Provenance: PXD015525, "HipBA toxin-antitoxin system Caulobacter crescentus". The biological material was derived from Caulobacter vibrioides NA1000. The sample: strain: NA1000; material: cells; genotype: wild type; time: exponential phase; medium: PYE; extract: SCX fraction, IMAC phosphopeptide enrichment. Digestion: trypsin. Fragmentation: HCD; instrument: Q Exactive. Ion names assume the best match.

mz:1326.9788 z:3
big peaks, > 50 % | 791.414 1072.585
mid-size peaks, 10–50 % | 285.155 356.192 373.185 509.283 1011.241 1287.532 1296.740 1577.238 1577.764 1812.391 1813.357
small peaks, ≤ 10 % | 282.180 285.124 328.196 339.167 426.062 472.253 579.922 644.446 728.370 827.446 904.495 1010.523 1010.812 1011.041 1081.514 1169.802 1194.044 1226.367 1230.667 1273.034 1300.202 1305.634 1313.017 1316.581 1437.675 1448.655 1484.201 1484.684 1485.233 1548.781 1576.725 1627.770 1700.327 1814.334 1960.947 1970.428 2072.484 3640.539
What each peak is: 791.414 y7, 1072.585 y10, 285.155 b3, 509.283 y4, 356.192 b4, 1577.238 y30++ M+1, 373.185 PQF internal, 472.253 PQFV internal, 1960.947 y20, 904.495 y8, 728.370 b7, 1576.725 y30++, 1548.781 y16, 1230.667 y12, 1081.514 y22++, 827.446 b8, 328.196 a4, 339.167 b4-NH3, 282.180 PAL internal
Peptide: VQGAPQFVWATFEQIDNSPDEAGGGFSAPALPANPHQK
Assignment confidence: high
Formula: C179H260N48O56
Calculated monoisotopic mass: 3977.8973 Da
Explained intensity: 58%
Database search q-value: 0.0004
From protein: Cytochrome c family protein (CCNA_00593, A0A0H3C5U3)
Stretches of unproven order: V1-G3, P5-F7, W9-D16, N17-S18, P19-A22, G23-F26, S27-A28, P29-A30, P32-N34, P35-K38